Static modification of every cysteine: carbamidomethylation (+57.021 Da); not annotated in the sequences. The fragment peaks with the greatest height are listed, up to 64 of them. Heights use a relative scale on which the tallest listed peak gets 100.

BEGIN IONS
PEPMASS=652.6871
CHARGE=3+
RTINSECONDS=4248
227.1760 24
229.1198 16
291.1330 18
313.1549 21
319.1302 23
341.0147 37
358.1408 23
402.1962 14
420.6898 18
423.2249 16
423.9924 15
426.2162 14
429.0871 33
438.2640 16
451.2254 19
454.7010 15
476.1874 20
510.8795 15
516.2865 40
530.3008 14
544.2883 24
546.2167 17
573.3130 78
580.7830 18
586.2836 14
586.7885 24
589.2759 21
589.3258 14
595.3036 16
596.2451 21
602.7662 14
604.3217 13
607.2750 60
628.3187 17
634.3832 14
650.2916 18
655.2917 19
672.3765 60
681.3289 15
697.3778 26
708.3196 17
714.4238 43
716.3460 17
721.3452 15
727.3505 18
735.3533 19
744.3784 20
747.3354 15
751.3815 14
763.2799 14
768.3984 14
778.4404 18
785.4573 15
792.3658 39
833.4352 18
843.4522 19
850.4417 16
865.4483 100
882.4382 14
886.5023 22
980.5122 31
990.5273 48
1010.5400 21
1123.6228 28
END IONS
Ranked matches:
#1 LILEDALHAFLLPSM(ox)EK | 90%
Mods: oxidation on M15; Mass error: -2.2 ppm; Backbone bonds with an ion: 5 of 16; Measured neutral mass: 1955.039 Da; Residues whose order the peaks leave open: L3-E4, D5-A9, P13-K17
Peak assignments:
b2: 227.1760
y10-NH3^2: 586.2836
y5-H2O: 589.2759
y5: 607.2750
y13^2: 744.3784
y7: 833.4352
y15^2: 865.4483
y8: 980.5122
b10: 1123.6228

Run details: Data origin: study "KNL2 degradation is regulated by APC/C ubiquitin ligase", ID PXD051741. Species of origin: Arabidopsis thaliana. Experimental condition: extract: IgG bead affinity purification, in-gel tryptic digest. Digestion was done with trypsin. The peptides were measured on maXis.